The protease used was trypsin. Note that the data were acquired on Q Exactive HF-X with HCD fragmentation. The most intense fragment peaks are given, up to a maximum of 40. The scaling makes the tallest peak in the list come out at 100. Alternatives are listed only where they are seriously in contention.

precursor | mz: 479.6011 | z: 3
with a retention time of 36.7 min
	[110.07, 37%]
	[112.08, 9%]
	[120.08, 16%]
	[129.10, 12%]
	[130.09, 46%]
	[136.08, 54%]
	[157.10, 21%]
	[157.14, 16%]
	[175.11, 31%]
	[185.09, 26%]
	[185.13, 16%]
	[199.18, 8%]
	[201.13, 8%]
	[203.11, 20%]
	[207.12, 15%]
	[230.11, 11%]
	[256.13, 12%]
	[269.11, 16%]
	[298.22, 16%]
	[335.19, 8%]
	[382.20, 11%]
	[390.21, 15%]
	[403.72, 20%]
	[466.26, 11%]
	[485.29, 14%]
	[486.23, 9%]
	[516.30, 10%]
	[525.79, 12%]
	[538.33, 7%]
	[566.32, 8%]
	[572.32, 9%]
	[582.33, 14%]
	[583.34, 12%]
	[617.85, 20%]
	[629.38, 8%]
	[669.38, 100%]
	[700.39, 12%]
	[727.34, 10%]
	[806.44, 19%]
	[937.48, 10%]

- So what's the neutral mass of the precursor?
  The expression (m/z − 1.00728) × 3 evaluates to 1435.781 Da.

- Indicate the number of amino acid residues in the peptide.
  A total of 13 residues.

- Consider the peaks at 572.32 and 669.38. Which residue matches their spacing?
  Gap 97.06: proline (P), residue mass 97.05.

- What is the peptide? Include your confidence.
  TTAIIMHPSPVNR
ID confidence: 0.99

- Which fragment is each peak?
  485.29 [y4], 572.32 [y5], 669.38 [y6], 335.19 [y6^2], 806.44 [y7], 403.72 [y7^2], 937.48 [y8], 525.79 [y9^2], 582.33 [y10^2], 617.85 [y11^2], 203.11 [b2], 185.09 [b2-18], 256.13 [b3-18], 175.11 [a2], 157.14 [internal AI-28], 185.13 [internal AI], 269.11 [internal MH], 298.22 [internal AII], 382.20 [internal IMH], 110.07 [imm. H]

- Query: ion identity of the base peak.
  That peak, m/z 669.38, is y6: the last 6 residues (PSPVNR), charge 1+.

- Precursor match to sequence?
  The m/z should be 479.5941 in theory, so the error is +14.5 ppm.

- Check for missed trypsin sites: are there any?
  The peptide contains none.

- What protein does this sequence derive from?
  Aspartate carbamoyltransferase (pyrB, A0A1D2LD53, Brochothrix thermosphacta), residues 244 to 256.